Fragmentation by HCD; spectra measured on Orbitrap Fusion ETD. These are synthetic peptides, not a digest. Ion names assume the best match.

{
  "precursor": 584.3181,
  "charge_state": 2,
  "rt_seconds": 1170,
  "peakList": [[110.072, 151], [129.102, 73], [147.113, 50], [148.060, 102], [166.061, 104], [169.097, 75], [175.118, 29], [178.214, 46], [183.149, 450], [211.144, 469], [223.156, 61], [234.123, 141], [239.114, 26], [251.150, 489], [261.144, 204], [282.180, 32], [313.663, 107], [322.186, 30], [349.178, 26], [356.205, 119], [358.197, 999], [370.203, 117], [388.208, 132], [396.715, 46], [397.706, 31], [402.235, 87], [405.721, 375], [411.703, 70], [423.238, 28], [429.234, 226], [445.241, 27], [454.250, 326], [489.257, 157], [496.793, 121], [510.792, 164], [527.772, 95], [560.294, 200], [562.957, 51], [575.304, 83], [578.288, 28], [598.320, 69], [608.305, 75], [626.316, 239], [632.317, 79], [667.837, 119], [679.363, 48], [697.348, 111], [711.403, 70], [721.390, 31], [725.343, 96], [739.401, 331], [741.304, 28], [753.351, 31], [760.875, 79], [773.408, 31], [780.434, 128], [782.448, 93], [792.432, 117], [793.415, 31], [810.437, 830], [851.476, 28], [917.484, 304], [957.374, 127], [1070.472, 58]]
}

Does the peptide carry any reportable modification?
No modifications to list.

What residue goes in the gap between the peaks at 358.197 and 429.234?
The spacing of 71.037 matches alanine (A), whose residue mass is 71.037.

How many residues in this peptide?
Residue count: 10.

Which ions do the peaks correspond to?
y1 +E = 148.060, y2 +L = 261.144, y3 +P = 358.197, y4 +A = 429.234, y8 = 917.484, y9++ +H = 527.772, b2 +LH = 251.150, b3 +H = 388.208, b4 +T = 489.257, b5 +H = 626.316, b5++ = 313.663, b6 +I = 739.401, b6++ = 370.203, b7 +A = 810.437, b7++ = 405.721, b8++ +P = 454.250, b9++ +L = 510.792, b5-H2O = 608.305, b6-H2O = 721.390, b7-H2O = 792.432, b7-H2O++ = 396.715, b8-H2O++ = 445.241, a2 = 223.156, a5 = 598.320, a6 = 711.403, a7 = 782.448, int(AP) = 169.097, int(PL-CO) = 183.149, int(PL) = 211.144, int(HT) = 239.114, int(IAP) = 282.180, int(HIA) = 322.186, int(THIA) = 423.238, imm. H = 110.072

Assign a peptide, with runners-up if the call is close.
1) LHHTHIAPLE, 99%

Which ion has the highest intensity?
m/z 358.197 is assigned as y3, that is, the last 3 residues (PLE), charge 1+.

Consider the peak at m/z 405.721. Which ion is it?
m/z: 405.721 | Ion: b7++ | Description: the first 7 residues (LHHTHIA), charge 2+

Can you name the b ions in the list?
b2, b3, b4, b5, b6, b7, b8 and b9.